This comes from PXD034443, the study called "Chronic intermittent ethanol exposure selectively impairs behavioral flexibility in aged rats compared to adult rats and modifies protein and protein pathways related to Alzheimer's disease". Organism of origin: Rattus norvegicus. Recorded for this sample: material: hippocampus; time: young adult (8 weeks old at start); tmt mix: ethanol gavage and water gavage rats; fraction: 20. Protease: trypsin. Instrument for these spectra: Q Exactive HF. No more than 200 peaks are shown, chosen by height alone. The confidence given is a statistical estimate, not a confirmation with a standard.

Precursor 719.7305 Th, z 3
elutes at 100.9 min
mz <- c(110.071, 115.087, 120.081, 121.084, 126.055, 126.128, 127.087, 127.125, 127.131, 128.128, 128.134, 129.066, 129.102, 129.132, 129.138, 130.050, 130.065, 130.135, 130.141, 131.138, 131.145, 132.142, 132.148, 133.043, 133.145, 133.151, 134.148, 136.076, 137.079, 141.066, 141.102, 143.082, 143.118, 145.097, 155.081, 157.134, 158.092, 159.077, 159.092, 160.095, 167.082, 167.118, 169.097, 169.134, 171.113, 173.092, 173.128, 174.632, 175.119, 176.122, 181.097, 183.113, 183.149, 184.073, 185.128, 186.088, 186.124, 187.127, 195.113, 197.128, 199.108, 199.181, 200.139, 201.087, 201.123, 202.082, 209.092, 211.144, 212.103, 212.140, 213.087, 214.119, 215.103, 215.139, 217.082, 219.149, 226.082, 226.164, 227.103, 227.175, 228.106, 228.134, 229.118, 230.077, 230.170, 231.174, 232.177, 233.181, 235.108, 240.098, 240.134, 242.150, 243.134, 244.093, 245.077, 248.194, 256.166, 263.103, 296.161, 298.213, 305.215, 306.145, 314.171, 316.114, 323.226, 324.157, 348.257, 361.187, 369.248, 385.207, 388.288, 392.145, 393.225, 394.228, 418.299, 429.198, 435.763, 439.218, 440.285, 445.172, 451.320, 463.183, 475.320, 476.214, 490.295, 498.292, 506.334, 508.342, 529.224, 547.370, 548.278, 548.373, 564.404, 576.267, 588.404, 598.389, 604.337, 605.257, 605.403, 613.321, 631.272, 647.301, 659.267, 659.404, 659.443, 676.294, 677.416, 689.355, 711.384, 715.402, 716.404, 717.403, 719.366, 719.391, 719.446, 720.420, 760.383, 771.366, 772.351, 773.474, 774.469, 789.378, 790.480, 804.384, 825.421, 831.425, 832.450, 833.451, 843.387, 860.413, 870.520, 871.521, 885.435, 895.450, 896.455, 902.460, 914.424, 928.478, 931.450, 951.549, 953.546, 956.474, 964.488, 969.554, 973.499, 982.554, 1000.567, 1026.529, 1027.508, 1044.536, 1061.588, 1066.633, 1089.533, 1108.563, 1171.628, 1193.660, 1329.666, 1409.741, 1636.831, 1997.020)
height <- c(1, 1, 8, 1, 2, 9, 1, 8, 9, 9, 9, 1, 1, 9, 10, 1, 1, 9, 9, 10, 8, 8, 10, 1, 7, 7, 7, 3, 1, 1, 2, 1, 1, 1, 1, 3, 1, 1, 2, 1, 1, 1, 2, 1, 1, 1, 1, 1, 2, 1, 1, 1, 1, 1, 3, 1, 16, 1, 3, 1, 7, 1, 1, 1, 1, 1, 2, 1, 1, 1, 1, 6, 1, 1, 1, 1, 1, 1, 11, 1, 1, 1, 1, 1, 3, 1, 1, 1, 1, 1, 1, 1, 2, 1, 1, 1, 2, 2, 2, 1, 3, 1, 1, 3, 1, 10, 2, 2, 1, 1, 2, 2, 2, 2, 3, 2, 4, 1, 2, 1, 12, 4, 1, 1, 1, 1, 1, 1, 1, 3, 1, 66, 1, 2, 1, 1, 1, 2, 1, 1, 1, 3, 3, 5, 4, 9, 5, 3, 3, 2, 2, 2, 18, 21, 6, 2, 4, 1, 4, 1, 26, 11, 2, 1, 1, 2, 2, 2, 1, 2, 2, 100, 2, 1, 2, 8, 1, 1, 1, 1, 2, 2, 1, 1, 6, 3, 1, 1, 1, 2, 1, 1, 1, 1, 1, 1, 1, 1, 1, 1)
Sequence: NVFDEAILAALEPPEPK[TMTpro] - high, 99%
Modifications: a TMTpro tag on K17
Chemical formula: C93[13C]7H158N20[15N]2O30
Calculated monoisotopic mass: 2156.1690 Da
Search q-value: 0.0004
Organism: Rattus norvegicus
Order taken from the database: N1-V2
Annotated peaks:
- y5, 871.521
- y2, 548.373
- y4, 774.469
- a2, 186.124
- y1, 451.320
- b7, 789.378
- EP internal, 227.103
- tag reporter, 129.138
- tag reporter, 132.148
- tag reporter, 131.138
- EPP internal, 324.157
- tag reporter, 128.128
- tag reporter, 128.134
- b6, 676.294
- tag reporter, 126.128
- tag reporter, 129.132
- tag reporter, 130.141
- tag reporter, 130.135
- tag reporter, 127.131
- tag reporter, 132.142
- tag reporter, 131.145
- tag reporter, 127.125
- immonium F, 120.081
- b8, 902.460
- EP-CO internal, 199.108
- tag reporter, 134.148
- tag reporter, 133.145
- tag reporter, 133.151
- b2, 214.119
- b9, 973.499
- y3, 677.416
- y3-H2O, 659.404
- FDEA internal, 463.183
- b7-NH3, 772.351
- PP internal, 195.113
- tag ion, 305.215
- DEA internal, 316.114
- AI internal, 185.128
- b6-NH3, 659.267
- y6-H2O, 982.554
- AI-CO internal, 157.134
- b8-NH3, 885.435
- EAI-H2O internal, 296.161
- b10, 1044.536
- b9-NH3, 956.474
- LAA internal, 256.166
- EP-H2O internal, 209.092
- LE internal, 243.134
- b3, 361.187
- FD internal, 263.103
- b5, 605.257
- FDE internal, 392.145
- DEAI internal, 429.198
- AILA internal, 369.248
- b4, 476.214
- DE internal, 245.077
- EPP-H2O internal, 306.145
- AALE internal, 385.207
- EAI internal, 314.171
- EA internal, 201.087
- PP-CO internal, 167.118
- AIL internal, 298.213
- FD-CO internal, 235.108
- b7-H2O, 771.366
- LE-CO internal, 215.139
- immonium F iso1, 121.084
- EA-CO internal, 173.092
- y6, 1000.567
- b10-NH3, 1027.508
- a2 iso1, 187.127
- AA internal, 143.082
- EP internal iso1, 228.106
- IL internal, 227.175
- AA-CO internal, 115.087
- IL-CO internal, 199.181
- DE-CO internal, 217.082
- b10-H2O, 1026.529
- y1++, 226.164